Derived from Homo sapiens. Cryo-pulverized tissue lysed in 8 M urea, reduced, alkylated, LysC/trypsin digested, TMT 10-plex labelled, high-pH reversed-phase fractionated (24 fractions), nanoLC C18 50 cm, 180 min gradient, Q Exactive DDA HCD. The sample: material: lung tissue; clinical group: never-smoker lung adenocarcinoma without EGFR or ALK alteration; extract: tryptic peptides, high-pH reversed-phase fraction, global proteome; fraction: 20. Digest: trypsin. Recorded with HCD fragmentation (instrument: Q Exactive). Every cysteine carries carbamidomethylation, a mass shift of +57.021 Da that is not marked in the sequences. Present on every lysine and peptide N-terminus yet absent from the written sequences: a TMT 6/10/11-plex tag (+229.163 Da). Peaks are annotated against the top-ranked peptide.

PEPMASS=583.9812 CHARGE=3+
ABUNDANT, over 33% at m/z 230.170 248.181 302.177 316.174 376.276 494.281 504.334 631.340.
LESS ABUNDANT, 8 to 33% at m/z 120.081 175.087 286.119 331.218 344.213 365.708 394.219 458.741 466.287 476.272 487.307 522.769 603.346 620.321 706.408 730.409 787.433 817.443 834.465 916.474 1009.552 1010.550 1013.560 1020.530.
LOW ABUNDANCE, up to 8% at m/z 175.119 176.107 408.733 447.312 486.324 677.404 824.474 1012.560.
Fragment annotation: 376.276 y1 +K, 1020.530 y8, 730.409 b5, 787.433 b6 +G, 916.474 b7 +E, 230.170 cleaved tag
Top candidate: GWVASGEQASGDK (fairly confident, 90%)
Calculated monoisotopic mass: 1748.9099 Da; Intensity explained: 21%; Backbone bonds with an ion: 4 of 12; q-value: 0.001; Precursor neutral mass: 1748.922 Da; Order taken from the database: G1-S5, Q8-D12